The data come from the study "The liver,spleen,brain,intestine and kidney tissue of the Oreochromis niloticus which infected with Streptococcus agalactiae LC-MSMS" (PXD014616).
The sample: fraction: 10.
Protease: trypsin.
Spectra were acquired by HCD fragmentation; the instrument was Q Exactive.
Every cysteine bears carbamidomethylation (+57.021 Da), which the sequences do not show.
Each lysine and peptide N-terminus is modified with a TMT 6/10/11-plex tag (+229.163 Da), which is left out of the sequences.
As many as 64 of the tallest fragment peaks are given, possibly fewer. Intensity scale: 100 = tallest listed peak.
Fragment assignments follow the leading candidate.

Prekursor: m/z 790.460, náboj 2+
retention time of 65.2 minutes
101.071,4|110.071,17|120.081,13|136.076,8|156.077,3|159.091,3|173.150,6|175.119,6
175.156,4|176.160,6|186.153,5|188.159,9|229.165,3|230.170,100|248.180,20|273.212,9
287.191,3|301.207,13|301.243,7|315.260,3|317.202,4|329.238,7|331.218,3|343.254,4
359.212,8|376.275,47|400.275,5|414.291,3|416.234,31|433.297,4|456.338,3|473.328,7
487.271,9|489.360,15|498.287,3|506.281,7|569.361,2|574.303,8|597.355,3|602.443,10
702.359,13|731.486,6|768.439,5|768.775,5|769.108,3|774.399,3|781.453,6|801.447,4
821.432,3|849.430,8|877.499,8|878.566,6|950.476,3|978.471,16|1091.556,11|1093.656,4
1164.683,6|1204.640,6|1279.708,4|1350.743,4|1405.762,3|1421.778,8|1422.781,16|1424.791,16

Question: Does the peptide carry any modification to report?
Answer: No modifications to list.

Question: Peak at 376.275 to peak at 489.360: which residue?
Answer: The two peaks differ by 113.085; this matches leucine or isoleucine (L/I), residue mass 113.084.

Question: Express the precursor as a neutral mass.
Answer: The expression (m/z − 1.00728) × 2 evaluates to 1578.905 Da.

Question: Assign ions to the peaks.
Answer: 101.071 is Q immonium, 120.081 is F immonium, 230.170 is tag ion, 273.212 is a1+, 301.207 is b1+, 376.275 is y1+, 416.234 is b2+, 487.271 is b3+, 489.360 is y2+, 574.303 is b4+, 602.443 is y3+, 702.359 is b5+, 731.486 is y4+, 781.453 is p-H2O++, 821.432 is a6+, 849.430 is b6+, 950.476 is a7+, 978.471 is b7+, 1091.556 is b8+, 1164.683 is y8+, 1204.640 is b9+, 1279.708 is y9+

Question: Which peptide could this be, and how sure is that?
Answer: ADASQFELLK
How sure: firm

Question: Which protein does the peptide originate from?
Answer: Ribosomal protein S6 kinase (RPS6KA1, A0A669CIN7), residues 85 to 94.

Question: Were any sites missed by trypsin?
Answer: The peptide contains none.

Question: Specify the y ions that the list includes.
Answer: y1, y2, y3, y4, y8 and y9.